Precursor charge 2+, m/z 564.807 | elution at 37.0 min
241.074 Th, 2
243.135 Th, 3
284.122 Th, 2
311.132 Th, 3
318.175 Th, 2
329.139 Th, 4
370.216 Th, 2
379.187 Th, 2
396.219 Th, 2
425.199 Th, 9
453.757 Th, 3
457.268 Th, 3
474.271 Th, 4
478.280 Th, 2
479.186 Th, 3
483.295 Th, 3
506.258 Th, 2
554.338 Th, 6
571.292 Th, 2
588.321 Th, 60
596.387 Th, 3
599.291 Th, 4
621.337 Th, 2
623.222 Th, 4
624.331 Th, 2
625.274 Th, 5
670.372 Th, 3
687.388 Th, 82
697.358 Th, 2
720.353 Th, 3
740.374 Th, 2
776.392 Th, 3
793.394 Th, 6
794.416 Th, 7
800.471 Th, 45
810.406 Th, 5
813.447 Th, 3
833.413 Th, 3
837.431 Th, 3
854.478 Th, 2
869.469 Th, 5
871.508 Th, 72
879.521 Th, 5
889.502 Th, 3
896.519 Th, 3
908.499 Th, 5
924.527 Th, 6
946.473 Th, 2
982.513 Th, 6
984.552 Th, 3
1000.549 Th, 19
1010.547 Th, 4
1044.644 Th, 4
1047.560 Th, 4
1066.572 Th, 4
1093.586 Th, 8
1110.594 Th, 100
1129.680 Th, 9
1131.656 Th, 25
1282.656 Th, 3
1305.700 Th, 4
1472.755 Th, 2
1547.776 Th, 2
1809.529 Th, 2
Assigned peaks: 311.132 -> b3-H2O, 318.175 -> y2, 329.139 -> b3, 370.216 -> int. VNR, 425.199 -> b4-NH3, 453.757 -> b8-H2O 2+, 483.295 -> int. LVNR, 571.292 -> y4-NH3, 588.321 -> y4, 687.388 -> y5, 794.416 -> b7-NH3, 800.471 -> y6, 854.478 -> y7-NH3, 871.508 -> y7, 896.519 -> a8, 924.527 -> b8, 1000.549 -> y8
Possible peptides:
1) QEALVNRLW - confident
Formula: C51H81N15O14 | Calculated monoisotopic mass: 1127.6087 Da | Explained intensity: 53% | Taxon: Homo sapiens | Order taken from the database: N6-R7

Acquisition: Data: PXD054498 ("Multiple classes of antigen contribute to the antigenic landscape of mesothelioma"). The material is from Homo sapiens. Protease treatment was omitted before the peptides were measured. Acquisition was done on Bruker Daltonics timsTOF series.